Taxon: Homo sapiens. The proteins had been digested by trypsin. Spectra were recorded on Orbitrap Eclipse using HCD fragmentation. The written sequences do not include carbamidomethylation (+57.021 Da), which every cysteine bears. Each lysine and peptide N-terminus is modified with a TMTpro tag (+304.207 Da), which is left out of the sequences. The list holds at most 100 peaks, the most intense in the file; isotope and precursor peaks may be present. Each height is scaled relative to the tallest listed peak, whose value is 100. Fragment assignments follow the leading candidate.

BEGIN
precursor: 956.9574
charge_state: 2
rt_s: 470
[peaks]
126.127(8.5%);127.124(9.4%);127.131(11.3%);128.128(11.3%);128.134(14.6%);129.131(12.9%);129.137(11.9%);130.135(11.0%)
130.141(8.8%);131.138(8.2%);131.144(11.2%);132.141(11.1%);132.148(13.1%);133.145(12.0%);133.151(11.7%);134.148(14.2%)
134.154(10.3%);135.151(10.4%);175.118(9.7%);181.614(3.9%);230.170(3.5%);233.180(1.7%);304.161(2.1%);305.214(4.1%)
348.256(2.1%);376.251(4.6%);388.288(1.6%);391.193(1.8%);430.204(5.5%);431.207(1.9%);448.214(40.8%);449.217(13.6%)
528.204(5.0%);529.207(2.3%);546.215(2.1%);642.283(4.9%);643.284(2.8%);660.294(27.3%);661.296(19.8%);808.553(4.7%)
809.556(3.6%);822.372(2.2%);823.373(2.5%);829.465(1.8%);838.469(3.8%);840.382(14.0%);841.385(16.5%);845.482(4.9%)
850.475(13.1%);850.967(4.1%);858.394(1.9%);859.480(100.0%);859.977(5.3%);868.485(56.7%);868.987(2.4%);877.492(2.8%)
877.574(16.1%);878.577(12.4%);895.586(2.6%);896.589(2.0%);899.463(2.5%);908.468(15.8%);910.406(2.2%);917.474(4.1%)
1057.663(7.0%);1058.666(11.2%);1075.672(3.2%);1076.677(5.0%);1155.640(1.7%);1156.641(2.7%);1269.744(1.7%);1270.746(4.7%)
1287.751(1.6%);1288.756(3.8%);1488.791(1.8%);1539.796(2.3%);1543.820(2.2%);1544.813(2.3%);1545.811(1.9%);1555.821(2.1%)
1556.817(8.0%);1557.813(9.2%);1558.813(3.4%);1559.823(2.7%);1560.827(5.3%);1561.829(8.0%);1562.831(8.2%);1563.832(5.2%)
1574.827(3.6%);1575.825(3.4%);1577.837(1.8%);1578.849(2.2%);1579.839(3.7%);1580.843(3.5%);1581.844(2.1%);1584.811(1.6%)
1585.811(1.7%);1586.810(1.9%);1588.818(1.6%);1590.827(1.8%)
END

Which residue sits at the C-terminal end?
Arginine, written R.

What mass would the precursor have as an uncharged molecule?
Mass (neutral) 1911.900 Da, computed as (m/z − 1.00728) × 2.

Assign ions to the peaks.
175.118: y1 +R, 304.161: y2 +E, 391.193: y3 +S, 448.214: y4 +G, 660.294: y6 +PD, 376.251: b1 +A, 808.553: b2 +K, 430.204: y4-H2O, 546.215: y5-NH3, 642.283: y6-H2O, 840.382: y8-H3PO4, 877.574: b3-H3PO4, 1155.640: b5-H3PO4, 348.256: a1, 305.214: tag ion, 126.127: reporter, 127.124: reporter, 127.131: reporter, 128.128: reporter, 128.134: reporter, 129.131: reporter, 129.137: reporter, 130.135: reporter, 130.141: reporter, 131.138: reporter, 131.144: reporter, 132.141: reporter, 132.148: reporter, 133.145: reporter, 133.151: reporter, 134.148: reporter, 134.154: reporter, 135.151: reporter, 431.207: y4-H2O isotope, 449.217: y4 isotope, 643.284: y6-H2O isotope, 661.296: y6 isotope, 809.556: b2 isotope, 878.577: b3-H3PO4 isotope

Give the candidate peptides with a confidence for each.
AKS(+79.97)PT(+79.97)PDGSER
Conf.: almost certain, 99%

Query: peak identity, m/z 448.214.
That peak, m/z 448.214, is y4: the last 4 residues (GSER), charge 1+.

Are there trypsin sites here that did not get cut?
Missed cleavages: 1; C-terminal to K2.

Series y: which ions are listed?
y1, y2, y3, y4 and y6.